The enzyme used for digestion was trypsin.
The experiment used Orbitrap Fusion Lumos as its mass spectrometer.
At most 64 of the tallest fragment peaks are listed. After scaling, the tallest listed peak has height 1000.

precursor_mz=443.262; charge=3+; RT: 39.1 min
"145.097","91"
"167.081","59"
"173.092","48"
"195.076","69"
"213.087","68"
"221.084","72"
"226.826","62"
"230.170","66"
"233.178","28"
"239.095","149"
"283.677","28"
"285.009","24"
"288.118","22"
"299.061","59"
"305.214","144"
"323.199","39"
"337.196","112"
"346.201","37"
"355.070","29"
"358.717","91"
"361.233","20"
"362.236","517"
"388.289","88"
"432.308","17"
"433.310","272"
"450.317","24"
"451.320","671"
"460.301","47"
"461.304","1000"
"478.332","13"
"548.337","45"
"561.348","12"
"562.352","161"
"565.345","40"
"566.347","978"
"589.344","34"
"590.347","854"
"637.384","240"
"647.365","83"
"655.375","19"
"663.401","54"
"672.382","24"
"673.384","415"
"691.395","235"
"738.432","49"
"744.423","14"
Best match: (tmtpro)-GVETADK(tmtpro)
ID confidence: 0.99
Modified residues: a TMTpro tag on the N-terminus and a TMTpro tag on K7; Calculated mass: 1326.7640 Da; Explained intensity: 81%; Bonds covered: 6 of 6; Observed mass: 1326.764 Da
Fragment annotation:
"145.097","91" [TA-CO internal]
"167.081","59" [?]
"173.092","48" [TA internal]
"195.076","69" [?]
"213.087","68" [?]
"221.084","72" [?]
"226.826","62" [?]
"230.170","66" [?]
"233.178","28" [?]
"239.095","149" [?]
"283.677","28" [y2²⁺]
"285.009","24" [?]
"288.118","22" [TAD internal]
"299.061","59" [?]
"305.214","144" [tag ion]
"323.199","39" [?]
"337.196","112" [?]
"346.201","37" [?]
"355.070","29" [?]
"358.717","91" [?]
"361.233","20" [?]
"362.236","517" [b1]
"388.289","88" [?]
"432.308","17" [?]
"433.310","272" [a2]
"450.317","24" [?]
"451.320","671" [y1]
"460.301","47" [?]
"461.304","1000" [b2]
"478.332","13" [?]
"548.337","45" [y2-H2O]
"561.348","12" [?]
"562.352","161" [a3]
"565.345","40" [?]
"566.347","978" [y2]
"589.344","34" [?]
"590.347","854" [b3]
"637.384","240" [y3]
"647.365","83" [?]
"655.375","19" [?]
"663.401","54" [a4]
"672.382","24" [?]
"673.384","415" [b4-H2O]
"691.395","235" [b4]
"738.432","49" [y4]
"744.423","14" [b5-H2O]